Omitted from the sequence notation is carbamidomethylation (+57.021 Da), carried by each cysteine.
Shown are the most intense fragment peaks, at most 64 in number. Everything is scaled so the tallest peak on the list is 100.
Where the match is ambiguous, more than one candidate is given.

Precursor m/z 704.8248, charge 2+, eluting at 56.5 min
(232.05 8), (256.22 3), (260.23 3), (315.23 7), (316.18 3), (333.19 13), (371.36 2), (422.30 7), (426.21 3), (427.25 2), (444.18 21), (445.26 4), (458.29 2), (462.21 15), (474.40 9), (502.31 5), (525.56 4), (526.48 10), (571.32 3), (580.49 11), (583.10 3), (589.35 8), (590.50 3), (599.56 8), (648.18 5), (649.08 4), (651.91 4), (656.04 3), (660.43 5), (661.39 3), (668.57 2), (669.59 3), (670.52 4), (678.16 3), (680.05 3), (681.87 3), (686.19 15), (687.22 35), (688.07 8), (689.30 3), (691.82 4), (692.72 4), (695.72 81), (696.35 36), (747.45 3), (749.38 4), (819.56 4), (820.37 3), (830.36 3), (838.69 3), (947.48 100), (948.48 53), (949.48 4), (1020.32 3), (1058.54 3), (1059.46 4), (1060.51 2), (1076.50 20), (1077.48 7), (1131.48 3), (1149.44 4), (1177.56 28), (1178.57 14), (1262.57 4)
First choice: CATEPTCSLELK (near certain, 99%)
Mods: only the fixed ones
Elemental formula: C57H97N15O22S2
Precursor error: -1.7 ppm
Intensity explained: 67%
Backbone bonds with an ion: 9 of 11
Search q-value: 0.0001
Neutral mass: 1407.635 Da
Residues the ladder does not order: C1-A2, P5-T6
Annotation: 260.23 is y(2); 502.31 is y(4); 589.35 is y(5); 749.38 is y(6); 947.48 is y(8); 474.40 is y(8)²⁺; 1076.50 is y(9); 1177.56 is y(10); 232.05 is b(2); 333.19 is b(3); 462.21 is b(4); 1020.32 is b(9); 1149.44 is b(10); 1262.57 is b(11); 571.32 is y(5)-H2O; 1058.54 is y(9)-H2O; 1059.46 is y(9)-NH3; 580.49 is y(10)-H2O²⁺; 315.23 is b(3)-H2O; 444.18 is b(4)-H2O; 1131.48 is b(10)-H2O; 695.72 is precursor-H2O²⁺; 445.26 is b(4)-H2O M+1; 590.50 is y(5) M+1; 948.48 is y(8) M+1; 1060.51 is y(9)-NH3 M+1; 1077.48 is y(9) M+1; 1178.57 is y(10) M+1

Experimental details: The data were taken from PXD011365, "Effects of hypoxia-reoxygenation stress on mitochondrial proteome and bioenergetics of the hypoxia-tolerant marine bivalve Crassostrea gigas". Sample species: Magallana gigas. Sample details: material: gill mitochondria; extract: phosphoprotein-enriched mitochondrial proteins. The proteins were cleaved with trypsin. Note that fragmentation was by CID. Expect fragment mass errors of up to 0.5 m/z.